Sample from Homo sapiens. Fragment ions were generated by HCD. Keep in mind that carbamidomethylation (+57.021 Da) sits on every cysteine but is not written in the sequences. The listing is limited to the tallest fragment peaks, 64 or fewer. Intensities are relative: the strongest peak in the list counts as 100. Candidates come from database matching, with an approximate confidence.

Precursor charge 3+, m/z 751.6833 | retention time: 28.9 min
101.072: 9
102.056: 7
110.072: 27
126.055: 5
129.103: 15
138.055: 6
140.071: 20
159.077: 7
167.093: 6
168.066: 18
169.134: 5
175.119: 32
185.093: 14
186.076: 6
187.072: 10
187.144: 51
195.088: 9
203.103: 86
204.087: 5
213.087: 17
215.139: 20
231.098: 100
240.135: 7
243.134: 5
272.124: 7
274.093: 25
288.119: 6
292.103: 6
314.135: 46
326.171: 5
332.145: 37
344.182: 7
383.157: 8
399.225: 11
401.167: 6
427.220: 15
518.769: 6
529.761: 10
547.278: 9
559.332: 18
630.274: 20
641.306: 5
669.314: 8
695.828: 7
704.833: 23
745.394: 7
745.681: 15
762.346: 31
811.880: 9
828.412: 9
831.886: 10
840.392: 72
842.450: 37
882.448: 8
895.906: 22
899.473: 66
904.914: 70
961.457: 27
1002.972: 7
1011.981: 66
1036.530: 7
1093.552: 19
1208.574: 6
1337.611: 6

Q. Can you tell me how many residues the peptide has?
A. It contains 21 residues.

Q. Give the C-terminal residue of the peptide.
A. Arginine (R)

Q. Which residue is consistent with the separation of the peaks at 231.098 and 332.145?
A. Measured gap 101.047 versus residue mass 101.048: a match to threonine (T).

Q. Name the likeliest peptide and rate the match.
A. TETIEGVDAEDGHGPGEQQKR
Confidence in the match: 99%
Other contenders: none

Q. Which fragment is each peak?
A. 175.119 -> y1, 559.332 -> y4, 745.394 -> y6, 842.450 -> y7, 899.473 -> y8, 1036.530 -> y9, 518.769 -> y9++, 1093.552 -> y10, 547.278 -> y10++, 1208.574 -> y11, 1337.611 -> y12, 669.314 -> y12++, 704.833 -> y13++, 762.346 -> y14++, 811.880 -> y15++, 840.392 -> y16++, 904.914 -> y17++, 961.457 -> y18++, 641.306 -> y18+++, 1011.981 -> y19++, 231.098 -> b2, 332.145 -> b3, 882.448 -> y8-NH3, 695.828 -> y13-H2O++, 831.886 -> y16-NH3++, 895.906 -> y17-H2O++, 1002.972 -> y19-H2O++, 213.087 -> b2-H2O, 314.135 -> b3-H2O, 427.220 -> b4-H2O, 203.103 -> a2, 745.681 -> precursor-H2O+++, 159.077 -> internal-EG-CO, 167.093 -> internal-GH-CO, 187.072 -> internal-EG, 187.144 -> internal-TI-CO, 195.088 -> internal-GH, 215.139 -> internal-TI, 243.134 -> internal-IE, 272.124 -> internal-GVD, 326.171 -> internal-ETI-H2O, 344.182 -> internal-ETI, 399.225 -> internal-IEGV, 401.167 -> internal-EGVD, 101.072 -> imm. Q, 102.056 -> imm. E, 110.072 -> imm. H